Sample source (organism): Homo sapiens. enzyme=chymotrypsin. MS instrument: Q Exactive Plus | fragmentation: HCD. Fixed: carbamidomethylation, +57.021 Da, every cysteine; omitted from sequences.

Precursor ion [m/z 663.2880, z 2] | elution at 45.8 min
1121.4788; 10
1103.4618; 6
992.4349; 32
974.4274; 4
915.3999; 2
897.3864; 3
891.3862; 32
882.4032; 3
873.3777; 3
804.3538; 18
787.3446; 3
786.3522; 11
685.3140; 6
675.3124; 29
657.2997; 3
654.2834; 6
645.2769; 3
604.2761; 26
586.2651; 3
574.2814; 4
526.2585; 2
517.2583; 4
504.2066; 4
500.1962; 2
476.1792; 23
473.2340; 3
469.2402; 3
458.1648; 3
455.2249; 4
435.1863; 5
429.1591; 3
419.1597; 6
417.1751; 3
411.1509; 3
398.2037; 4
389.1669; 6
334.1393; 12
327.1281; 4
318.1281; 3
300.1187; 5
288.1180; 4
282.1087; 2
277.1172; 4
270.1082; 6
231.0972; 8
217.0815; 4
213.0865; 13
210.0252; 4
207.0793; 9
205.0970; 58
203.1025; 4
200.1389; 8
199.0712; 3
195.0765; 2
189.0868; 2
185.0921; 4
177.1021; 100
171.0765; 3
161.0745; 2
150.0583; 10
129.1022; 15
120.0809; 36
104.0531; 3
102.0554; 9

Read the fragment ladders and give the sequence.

Precursor: m/z 663.2880; charge: 2+; neutral mass: 1324.561 Da.

y series (read from the C-terminus; start 19.018, water plus a proton):
y1 150.0583: +131.0405 = M
y2 207.0793: +57.0210 = G
y4 419.1597: +212.0804 = a gap that fits D + P (order open)
y5 476.1792: +57.0195 = G
y6 604.2761: +128.0969 = K
y7 675.3124: +71.0363 = A
y8 804.3538: +129.0414 = E
y9 891.3862: +87.0324 = S
y10 992.4349: +101.0487 = T
y11 1121.4788: +129.0439 = E
Remaining mass between the last y ion and MH+: 204.09 = a gap that fits F + G (order open)

b series, N-terminal residue first, counted from a proton (1.007):
b2 205.0970: +204.0897 = a gap that fits F + G (order open)
b3 334.1393: +129.0423 = E
b4 435.1863: +101.0470 = T

Together the steps give [gap 204.0897]ETSEAKG[gap 212.0804]GM, with each open stretch written as its mass.

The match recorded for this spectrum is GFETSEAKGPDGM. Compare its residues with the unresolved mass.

Gap 204.0897 -> GF (204.090)
Gap 212.0804 -> PD (212.080)
Total: 1324.561 Da calculated, 1324.561 Da from the precursor.

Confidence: 99%
Fragment ions: 150.0583 [y1], 207.0793 [y2], 419.1597 [y4], 476.1792 [y5], 604.2761 [y6], 675.3124 [y7], 804.3538 [y8], 891.3862 [y9], 992.4349 [y10], 1121.4788 [y11], 205.0970 [b2], 334.1393 [b3], 435.1863 [b4], 458.1648 [y5-H2O], 586.2651 [y6-H2O], 657.2997 [y7-H2O], 873.3777 [y9-H2O], 974.4274 [y10-H2O], 1103.4618 [y11-H2O], 417.1751 [b4-H2O], 504.2066 [b5-H2O], 177.1021 [a2], 654.2834 [precursor-H2O++], 171.0765 [int(TS-H2O)], 185.0921 [int(PD-CO)], 189.0868 [int(TS)], 199.0712 [int(SE-H2O)], 200.1389 [int(AK)], 203.1025 [int(ET-CO)], 213.0865 [int(PD)], 217.0815 [int(SE)], 231.0972 [int(ET)], 270.1082 [int(GPD)], 277.1172 [int(FE)], 288.1180 [int(SEA)], 300.1187 [int(ETS-H2O)], 318.1281 [int(ETS)], 327.1281 [int(GPDG)], 389.1669 [int(TSEA)], 398.2037 [int(KGPD)], 102.0554 [imm(E)], 104.0531 [imm(M)], 120.0809 [imm(F)]